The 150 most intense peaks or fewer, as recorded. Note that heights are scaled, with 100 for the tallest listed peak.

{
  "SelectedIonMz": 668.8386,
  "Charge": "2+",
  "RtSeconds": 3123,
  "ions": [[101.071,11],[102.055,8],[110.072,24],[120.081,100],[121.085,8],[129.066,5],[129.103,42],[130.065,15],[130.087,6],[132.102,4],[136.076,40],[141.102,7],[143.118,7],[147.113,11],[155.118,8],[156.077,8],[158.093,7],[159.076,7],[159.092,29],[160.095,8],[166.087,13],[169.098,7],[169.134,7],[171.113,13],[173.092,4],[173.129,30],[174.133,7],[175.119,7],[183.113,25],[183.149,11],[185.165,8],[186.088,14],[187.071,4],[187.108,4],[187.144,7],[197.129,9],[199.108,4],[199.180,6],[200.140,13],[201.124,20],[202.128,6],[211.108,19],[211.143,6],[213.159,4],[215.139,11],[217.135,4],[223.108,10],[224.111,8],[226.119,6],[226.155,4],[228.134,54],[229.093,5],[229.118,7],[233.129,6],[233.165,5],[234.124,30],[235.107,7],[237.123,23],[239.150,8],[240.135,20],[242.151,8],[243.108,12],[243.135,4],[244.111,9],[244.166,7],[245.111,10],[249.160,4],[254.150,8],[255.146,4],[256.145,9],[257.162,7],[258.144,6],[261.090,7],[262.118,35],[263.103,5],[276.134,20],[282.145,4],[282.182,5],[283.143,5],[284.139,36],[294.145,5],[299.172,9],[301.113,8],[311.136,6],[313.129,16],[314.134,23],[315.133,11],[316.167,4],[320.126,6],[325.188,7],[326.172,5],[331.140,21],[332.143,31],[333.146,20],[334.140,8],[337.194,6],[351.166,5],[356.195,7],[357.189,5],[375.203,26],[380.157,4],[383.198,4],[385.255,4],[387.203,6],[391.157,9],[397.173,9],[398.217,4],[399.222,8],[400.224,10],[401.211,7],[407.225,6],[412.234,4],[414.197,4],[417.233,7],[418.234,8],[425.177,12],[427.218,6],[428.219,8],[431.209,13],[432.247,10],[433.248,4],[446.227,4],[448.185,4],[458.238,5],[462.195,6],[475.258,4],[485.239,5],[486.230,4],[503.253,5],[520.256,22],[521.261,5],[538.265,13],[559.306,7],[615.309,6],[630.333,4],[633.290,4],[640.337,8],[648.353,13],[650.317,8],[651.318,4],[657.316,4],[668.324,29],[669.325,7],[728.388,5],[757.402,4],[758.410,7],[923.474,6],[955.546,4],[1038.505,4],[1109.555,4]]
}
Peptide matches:
- LNADFQKPWFA	0.99
Elemental formula: C65H89N15O16 | Error: +1.1 ppm | Matched intensity: 25% | Cleavages seen: 6 of 10 | Taxon: Saccharomyces cerevisiae | Termini: one end was not made by the enzyme | Residues the ladder does not order: L1-N2, F5-Q6, P8-W9, F10-A11
Peak labels: immonium Q at 101.071; immonium F at 120.081; immonium F isotope at 121.085; immonium W at 159.092; immonium W isotope at 160.095; a2 at 200.140; b2-NH3 at 211.108; b2 at 228.134; y2 at 237.123; b3-NH3 at 282.145; b3 at 299.172; int. NAD at 301.113; y5-NH3++ at 316.167; int. ADF at 334.140; b4-NH3 at 397.173; int. KPW at 412.234; b4 at 414.197; int. PWF at 431.209; int. NADF at 448.185; y4 at 520.256; y4 isotope at 521.261; int. KPWF at 559.306; b10-H2O++ at 615.309; y5 at 648.353; y7 at 923.474; y8 at 1038.505; y9 at 1109.555

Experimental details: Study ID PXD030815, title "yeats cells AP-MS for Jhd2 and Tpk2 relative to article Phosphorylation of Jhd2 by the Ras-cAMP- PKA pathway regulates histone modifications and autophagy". The material is from Saccharomyces cerevisiae. Yeast grown in YPD to OD600 1.0; bead-beater lysis; anti-FLAG or IgG bead pull-down of tagged bait; on-bead reduction, alkylation, trypsin digestion; C18 desalting; nanoLC (PepMap C18, 70 min gradient) on Q Exactive HF, DDA; Proteome Discoverer search with phosphosites. Conditions of this sample: material: affinity-purified protein complexes from cell lysate; medium: YPD rich medium; time: grown to OD600 1.0; extract: anti-FLAG or IgG bead affinity purification, on-bead trypsin digest. Proteins were digested with trypsin. Fragmentation was carried out by HCD, with Q Exactive HF as the instrument.